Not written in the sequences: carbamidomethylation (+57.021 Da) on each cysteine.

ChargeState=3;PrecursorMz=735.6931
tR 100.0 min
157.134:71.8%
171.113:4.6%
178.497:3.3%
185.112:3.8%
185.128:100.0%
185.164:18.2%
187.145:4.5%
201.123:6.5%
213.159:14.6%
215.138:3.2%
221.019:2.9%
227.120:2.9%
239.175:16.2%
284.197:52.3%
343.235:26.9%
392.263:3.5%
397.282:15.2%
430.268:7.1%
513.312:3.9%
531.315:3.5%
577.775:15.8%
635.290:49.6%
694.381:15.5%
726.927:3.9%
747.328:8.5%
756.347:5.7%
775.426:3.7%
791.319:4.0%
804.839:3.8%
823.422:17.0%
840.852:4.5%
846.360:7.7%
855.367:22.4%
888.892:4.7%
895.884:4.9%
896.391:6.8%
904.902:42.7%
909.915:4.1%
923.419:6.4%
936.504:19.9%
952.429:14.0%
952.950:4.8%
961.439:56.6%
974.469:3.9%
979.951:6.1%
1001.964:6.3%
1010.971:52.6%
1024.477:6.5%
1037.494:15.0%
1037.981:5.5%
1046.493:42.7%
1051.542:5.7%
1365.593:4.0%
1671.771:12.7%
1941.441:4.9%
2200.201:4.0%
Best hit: IAVLVTDQFEDIEYTSPVK, carrying a calcium ion in place of two protons (+37.947 Da) at an undetermined site
Chance of being right: 90%
Protein match: Putative cysteine protease YraA (yraA, O06006)
Protein's organism: Bacillus subtilis
Neutral mass: 2204.057 Da
Peak annotations:
185.128  b2
157.134  a2
961.439  y16^2+
1010.971  y17^2+
284.197  b3
1046.493  y18^2+
904.902  y15^2+
343.235  y3
855.367  y14^2+
936.504  y8
185.164  internal VL-CO
823.422  y7
694.381  y6
397.282  b4
1037.494  y18-H2O^2+
213.159  internal VL
952.429  y16-H2O^2+
747.328  y12^2+
846.360  y14-H2O^2+
430.268  y4
896.391  y15-NH3^2+
201.123  internal VT
1001.964  y17-H2O^2+
1051.542  y9
1037.981  y18-NH3^2+
171.113  internal AV
1365.593  y11
804.839  y13^2+
531.315  y5

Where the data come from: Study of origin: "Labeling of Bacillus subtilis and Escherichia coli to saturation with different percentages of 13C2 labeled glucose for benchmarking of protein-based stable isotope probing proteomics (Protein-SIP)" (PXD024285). Species in the dataset: Escherichia coli and Bacillus subtilis subsp. subtilis 6051-HGW. The peptides result from digestion with trypsin. Run on Q Exactive Plus, fragmented with HCD.